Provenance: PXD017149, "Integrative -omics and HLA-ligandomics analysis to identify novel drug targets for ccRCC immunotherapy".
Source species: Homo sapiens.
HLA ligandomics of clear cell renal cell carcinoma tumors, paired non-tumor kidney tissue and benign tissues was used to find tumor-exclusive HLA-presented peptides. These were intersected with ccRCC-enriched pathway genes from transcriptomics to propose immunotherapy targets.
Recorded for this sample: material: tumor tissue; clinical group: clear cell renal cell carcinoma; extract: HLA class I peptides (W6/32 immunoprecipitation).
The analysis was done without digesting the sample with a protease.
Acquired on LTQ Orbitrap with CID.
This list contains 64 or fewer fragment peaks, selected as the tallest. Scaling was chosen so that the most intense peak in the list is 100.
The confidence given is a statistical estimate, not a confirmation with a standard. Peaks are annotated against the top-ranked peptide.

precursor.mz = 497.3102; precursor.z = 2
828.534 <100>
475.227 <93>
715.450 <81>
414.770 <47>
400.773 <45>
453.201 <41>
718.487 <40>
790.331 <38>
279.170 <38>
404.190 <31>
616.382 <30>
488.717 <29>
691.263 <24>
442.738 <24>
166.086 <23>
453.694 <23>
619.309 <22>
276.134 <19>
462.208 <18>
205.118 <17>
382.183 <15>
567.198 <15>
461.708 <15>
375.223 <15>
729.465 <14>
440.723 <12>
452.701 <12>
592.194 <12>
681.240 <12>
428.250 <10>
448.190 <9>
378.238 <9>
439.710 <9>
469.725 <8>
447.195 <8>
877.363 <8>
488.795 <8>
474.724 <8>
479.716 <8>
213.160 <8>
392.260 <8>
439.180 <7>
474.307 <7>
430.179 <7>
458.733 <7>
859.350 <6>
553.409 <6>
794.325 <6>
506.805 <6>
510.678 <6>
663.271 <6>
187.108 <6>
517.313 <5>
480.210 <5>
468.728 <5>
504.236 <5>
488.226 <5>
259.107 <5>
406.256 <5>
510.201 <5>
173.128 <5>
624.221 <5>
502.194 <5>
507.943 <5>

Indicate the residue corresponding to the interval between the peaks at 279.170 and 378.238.
The residue matching the gap of 99.068 is valine (V), residue mass 99.068.

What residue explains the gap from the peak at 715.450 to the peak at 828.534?
Gap: 113.084 | Match: leucine or isoleucine (L/I) | Residue mass: 113.084

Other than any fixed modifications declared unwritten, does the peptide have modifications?
No, there is none to report.

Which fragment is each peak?
166.086 (y1 +F), 279.170 (y2 +L), 378.238 (y3 +V), 718.487 (y6 +KIV), 276.134 (b2 +FQ), 517.313 (b4 +KI), 616.382 (b5 +V), 715.450 (b6 +V), 828.534 (b7 +L), 414.770 (b7^2+), 259.107 (b2-NH3), 406.256 (b7-NH3^2+), 488.795 (precursor-NH3^2+)

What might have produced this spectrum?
{"FQKIVVLF": "almost certain, 99%"}

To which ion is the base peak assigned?
At m/z 828.534 the ion is b7, which denotes the first 7 residues (FQKIVVL), charge 1+.

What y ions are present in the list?
y1, y2, y3 and y6.